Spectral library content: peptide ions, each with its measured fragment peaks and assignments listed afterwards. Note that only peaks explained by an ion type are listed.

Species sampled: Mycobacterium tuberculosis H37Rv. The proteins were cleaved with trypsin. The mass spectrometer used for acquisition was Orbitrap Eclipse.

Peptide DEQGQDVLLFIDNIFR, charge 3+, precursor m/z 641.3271
mz 120.081 abund 70 imm F / mz 175.119 abund 27 y1 / mz 201.124 abund 11 int(ID-CO) / mz 217.082 abund 20 a2
mz 229.118 abund 11 int(ID) / mz 245.076 abund 13 b2 / mz 322.188 abund 12 y2 / mz 549.317 abund 48 y4
mz 664.344 abund 77 y5 / mz 673.244 abund 17 b6 / mz 772.315 abund 21 b7 / mz 777.427 abund 74 y6
mz 885.393 abund 13 b8 / mz 924.495 abund 100 y7 / mz 998.487 abund 10 b9 / mz 1037.578 abund 41 y8
mz 1150.668 abund 12 y9
How sure: secure, 99%